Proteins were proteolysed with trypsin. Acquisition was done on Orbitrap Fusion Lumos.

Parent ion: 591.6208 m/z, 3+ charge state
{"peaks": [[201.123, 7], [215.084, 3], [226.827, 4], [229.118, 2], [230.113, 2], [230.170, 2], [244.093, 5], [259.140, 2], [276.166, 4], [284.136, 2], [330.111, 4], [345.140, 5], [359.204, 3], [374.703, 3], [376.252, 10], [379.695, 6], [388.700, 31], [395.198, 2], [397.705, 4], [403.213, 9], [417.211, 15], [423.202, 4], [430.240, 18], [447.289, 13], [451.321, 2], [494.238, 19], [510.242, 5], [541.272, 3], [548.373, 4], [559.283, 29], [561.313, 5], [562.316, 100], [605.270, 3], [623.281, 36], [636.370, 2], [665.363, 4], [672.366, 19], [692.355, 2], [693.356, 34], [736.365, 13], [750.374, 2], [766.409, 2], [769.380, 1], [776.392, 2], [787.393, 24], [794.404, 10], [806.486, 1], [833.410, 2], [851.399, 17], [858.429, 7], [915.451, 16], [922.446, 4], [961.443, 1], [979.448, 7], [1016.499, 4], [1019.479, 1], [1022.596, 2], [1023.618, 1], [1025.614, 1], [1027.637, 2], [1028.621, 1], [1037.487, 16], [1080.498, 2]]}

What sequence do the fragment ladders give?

Precursor: m/z 591.6208; charge: 3+; neutral mass: 1771.841 Da.

The y ions, taken from the C-terminus, build up from water plus a proton (19.018):
y2 276.166: +257.148 = a gap (could be R + T, in either order)
y3 423.202: +147.036 = M(+15.99)
y4 494.238: +71.036 = A
y5 623.281: +129.043 = E
y6 736.365: +113.084 = L/I
y7 851.399: +115.034 = D
y 979.448: +128.049 = a gap (could be Q, or A + G, in either order)
y 1080.498: +101.050 = T
Difference between MH+ and the last y ion: 692.35 = a gap that this step does not resolve

b ladder, starting at 1.007 for a proton, read from the N-terminus:
b1 376.252: +375.245 = A with the terminal +304.21
b2 447.289: +71.037 = A
b3 562.316: +115.027 = D
b4 693.356: +131.040 = M
b5 794.404: +101.048 = T
b 1037.487: +243.083 = a gap (could be D + Q, or E + N, or G + W, in either order)

The steps fix [TMTpro]-AADMT<gap 128.049>DLEAM[Oxidation]<gap 257.148>, where a mass stands for residues that they leave open. Read L as L or I.

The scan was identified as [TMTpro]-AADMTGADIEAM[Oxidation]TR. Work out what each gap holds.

128.049 = GA (calculated 128.059)
257.148 = TR (calculated 257.149)
Calculated mass 1771.841 Da; observed 1771.841 Da.

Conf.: 99%
Ion assignments: 276.166 is y2, 423.202 is y3, 494.238 is y4, 623.281 is y5, 736.365 is y6, 851.399 is y7, 979.448 is y9, 1080.498 is y10, 376.252 is b1, 447.289 is b2, 562.316 is b3, 693.356 is b4, 794.404 is b5, 1037.487 is b8, 259.140 is y2-NH3, 359.204 is y3-CH4SO, 430.240 is y4-CH4SO, 559.283 is y5-CH4SO, 605.270 is y5-H2O, 672.366 is y6-CH4SO, 787.393 is y7-CH4SO, 858.429 is y8-CH4SO, 915.451 is y9-CH4SO, 961.443 is y9-H2O, 1016.499 is y10-CH4SO, 776.392 is b5-H2O, 833.410 is b6-H2O, 1019.479 is b8-H2O, 665.363 is a4, 766.409 is a5, 201.123 is internal DI-CO, 229.118 is internal DI, 230.113 is internal TGA, 244.093 is internal GAD, 345.140 is internal TGAD